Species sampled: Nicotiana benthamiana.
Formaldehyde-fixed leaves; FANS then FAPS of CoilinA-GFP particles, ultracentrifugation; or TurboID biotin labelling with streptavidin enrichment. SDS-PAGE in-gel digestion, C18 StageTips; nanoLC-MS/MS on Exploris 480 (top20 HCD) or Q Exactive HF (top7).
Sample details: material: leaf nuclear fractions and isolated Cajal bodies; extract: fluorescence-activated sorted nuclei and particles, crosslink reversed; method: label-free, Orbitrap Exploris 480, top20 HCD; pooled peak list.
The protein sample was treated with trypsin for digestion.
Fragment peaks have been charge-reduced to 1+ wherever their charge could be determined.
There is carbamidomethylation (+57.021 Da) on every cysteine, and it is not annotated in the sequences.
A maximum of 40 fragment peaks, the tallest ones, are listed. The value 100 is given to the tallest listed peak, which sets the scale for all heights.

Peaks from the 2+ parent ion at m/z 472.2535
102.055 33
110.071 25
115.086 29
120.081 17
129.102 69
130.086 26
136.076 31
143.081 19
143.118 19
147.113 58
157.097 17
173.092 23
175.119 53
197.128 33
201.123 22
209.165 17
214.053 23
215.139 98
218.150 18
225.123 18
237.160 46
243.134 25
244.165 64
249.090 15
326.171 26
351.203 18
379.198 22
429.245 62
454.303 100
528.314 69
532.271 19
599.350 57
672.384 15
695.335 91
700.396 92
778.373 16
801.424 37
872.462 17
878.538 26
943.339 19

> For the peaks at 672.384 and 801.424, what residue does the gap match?
A gap of 129.040 fits glutamate (E), residue mass 129.043.

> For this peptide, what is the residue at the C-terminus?
Lysine, i.e. K.

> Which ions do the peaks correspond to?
{"147.113": "y1", "672.384": "y6", "801.424": "y7", "872.462": "y8", "143.081": "b2", "129.102": "y1-18", "130.086": "y1-17", "115.086": "a2", "102.055": "imm. E", "110.071": "imm. H", "120.081": "imm. F"}

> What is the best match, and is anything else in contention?
AAEGHAFLK (prob. 99%)

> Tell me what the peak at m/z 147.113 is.
Peak at m/z 147.113, assigned y1: the last residue (K), charge 1+.

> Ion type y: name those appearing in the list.
y1, y6, y7 and y8.

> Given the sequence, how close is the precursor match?
Referenced to the computed m/z of 472.2534, the error is +0.1 ppm.

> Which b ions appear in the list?
b2.